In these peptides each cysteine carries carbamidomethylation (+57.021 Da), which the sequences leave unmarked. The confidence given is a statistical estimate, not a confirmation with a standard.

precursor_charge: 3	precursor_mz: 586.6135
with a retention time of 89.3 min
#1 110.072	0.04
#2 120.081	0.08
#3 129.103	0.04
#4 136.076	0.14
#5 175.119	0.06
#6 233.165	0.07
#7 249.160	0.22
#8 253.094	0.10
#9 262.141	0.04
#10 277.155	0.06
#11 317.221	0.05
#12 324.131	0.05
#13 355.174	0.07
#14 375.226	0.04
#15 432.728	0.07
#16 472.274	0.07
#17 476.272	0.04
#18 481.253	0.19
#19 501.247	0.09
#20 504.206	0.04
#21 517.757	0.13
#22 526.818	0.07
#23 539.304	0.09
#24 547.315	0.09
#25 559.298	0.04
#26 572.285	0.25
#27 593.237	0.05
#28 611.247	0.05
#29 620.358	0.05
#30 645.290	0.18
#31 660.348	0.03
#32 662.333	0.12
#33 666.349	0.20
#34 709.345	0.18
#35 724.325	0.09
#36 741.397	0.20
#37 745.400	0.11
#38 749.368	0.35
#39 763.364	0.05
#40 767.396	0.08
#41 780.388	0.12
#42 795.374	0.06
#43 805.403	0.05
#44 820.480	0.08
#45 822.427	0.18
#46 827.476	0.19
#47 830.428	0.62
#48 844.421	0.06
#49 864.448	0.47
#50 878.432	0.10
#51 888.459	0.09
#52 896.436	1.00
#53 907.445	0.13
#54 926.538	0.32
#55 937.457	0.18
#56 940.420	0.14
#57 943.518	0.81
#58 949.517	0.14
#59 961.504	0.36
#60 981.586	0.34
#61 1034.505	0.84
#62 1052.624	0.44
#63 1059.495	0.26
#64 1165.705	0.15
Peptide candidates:
* DHAASELPDLHAYYR (almost certain, 99%)
Formula: C78H112N22O25 | Calculated mass: 1756.8169 Da | Matched intensity: 23% | Bond coverage: 10 of 14 | From protein: Histone arginine methyltransferase PRMT3 (BN1205_056120, B9QIS1) | Protein positions: 161-175 | Observed mass: 1756.819 Da
Matched peaks:
#1 110.072	0.04 Imm-H
#2 120.081	0.08 ?
#3 129.103	0.04 ?
#4 136.076	0.14 Imm-Y
#5 175.119	0.06 y1
#6 233.165	0.07 ?
#7 249.160	0.22 ?
#8 253.094	0.10 b2
#9 262.141	0.04 ?
#10 277.155	0.06 ?
#11 317.221	0.05 ?
#12 324.131	0.05 b3
#13 355.174	0.07 y5^2
#14 375.226	0.04 ?
#15 432.728	0.07 ?
#16 472.274	0.07 ?
#17 476.272	0.04 ?
#18 481.253	0.19 ?
#19 501.247	0.09 y3
#20 504.206	0.04 ?
#21 517.757	0.13 y8^2
#22 526.818	0.07 ?
#23 539.304	0.09 ?
#24 547.315	0.09 ?
#25 559.298	0.04 ?
#26 572.285	0.25 y4
#27 593.237	0.05 b6-H2O
#28 611.247	0.05 b6
#29 620.358	0.05 ?
#30 645.290	0.18 ?
#31 660.348	0.03 ?
#32 662.333	0.12 ?
#33 666.349	0.20 ?
#34 709.345	0.18 y5
#35 724.325	0.09 b7
#36 741.397	0.20 ?
#37 745.400	0.11 ?
#38 749.368	0.35 ?
#39 763.364	0.05 ?
#40 767.396	0.08 ?
#41 780.388	0.12 ?
#42 795.374	0.06 ?
#43 805.403	0.05 y6-NH3
#44 820.480	0.08 ?
#45 822.427	0.18 y6
#46 827.476	0.19 ?
#47 830.428	0.62 ?
#48 844.421	0.06 ?
#49 864.448	0.47 ?
#50 878.432	0.10 ?
#51 888.459	0.09 ?
#52 896.436	1.00 ?
#53 907.445	0.13 ?
#54 926.538	0.32 ?
#55 937.457	0.18 y7
#56 940.420	0.14 ?
#57 943.518	0.81 ?
#58 949.517	0.14 ?
#59 961.504	0.36 ?
#60 981.586	0.34 ?
#61 1034.505	0.84 y8
#62 1052.624	0.44 ?
#63 1059.495	0.26 ?
#64 1165.705	0.15 ?
Probably co-isolated: LYTNTLASQVRPLGPK/3 at m/z 586.67, with b2 (277.155), b8 (864.448), y9 (981.586), y10 (1052.624), y11 (1165.705)

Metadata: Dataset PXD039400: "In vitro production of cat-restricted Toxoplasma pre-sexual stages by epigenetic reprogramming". Organisms in this study: Homo sapiens and Toxoplasma gondii RH. Conditions of this sample: strain: RH AP2XII-1 mAID / AP2XI-2 mAID; material: infected human foreskin fibroblast cells; genotype: AP2XII-1 and AP2XI-2 conditional double knockdown (auxin-inducible degron); treatment: indole-3-acetic acid (AP2 depletion); time: 48 h; medium: DMEM with 10% fetal bovine serum. Proteins were subjected to digestion with trypsin. The instrument in this experiment was Q Exactive HF.